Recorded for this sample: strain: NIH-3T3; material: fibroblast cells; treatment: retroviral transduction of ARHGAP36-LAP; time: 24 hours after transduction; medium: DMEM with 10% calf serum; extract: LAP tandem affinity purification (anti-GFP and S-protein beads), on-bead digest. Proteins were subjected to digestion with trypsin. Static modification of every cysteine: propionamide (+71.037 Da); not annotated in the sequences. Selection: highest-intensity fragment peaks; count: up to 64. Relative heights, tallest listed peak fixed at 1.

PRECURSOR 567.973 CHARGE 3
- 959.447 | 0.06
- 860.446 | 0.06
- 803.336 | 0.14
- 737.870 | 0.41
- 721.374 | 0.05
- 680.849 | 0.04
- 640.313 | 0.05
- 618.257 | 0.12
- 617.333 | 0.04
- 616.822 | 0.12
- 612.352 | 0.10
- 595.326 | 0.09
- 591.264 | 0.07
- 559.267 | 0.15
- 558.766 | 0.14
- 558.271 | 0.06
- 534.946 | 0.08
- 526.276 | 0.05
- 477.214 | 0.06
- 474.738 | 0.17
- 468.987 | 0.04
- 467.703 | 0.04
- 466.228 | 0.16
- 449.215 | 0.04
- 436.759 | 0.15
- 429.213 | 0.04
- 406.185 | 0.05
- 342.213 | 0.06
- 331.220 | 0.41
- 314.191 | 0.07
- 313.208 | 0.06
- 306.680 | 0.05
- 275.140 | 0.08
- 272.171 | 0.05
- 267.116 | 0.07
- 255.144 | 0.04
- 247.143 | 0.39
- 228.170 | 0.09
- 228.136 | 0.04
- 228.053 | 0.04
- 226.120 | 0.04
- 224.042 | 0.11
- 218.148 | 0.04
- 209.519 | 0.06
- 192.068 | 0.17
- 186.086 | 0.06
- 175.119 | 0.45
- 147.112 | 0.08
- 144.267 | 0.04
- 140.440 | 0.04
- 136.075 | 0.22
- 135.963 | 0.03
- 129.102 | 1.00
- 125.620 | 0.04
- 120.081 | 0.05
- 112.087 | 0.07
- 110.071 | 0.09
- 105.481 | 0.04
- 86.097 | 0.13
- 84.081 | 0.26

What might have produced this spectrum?
* VKNQGTSDFLPSRPR - 0.99

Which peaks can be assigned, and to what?
84.081 [imm K-NH3], 86.097 [imm L/I], 112.087 [imm R-NH3], 120.081 [imm F], 175.119 [y1], 228.170 [b2], 255.144 [y2-NH3], 272.171 [y2], 306.680 [y5^2], 342.213 [b3], 436.759 [y7^2], 534.946 [y14^3], 595.326 [y5-NH3], 612.352 [y5], 616.822 [y11^2], 680.849 [y12^2], 737.870 [y13^2], 959.447 [b9-H2O]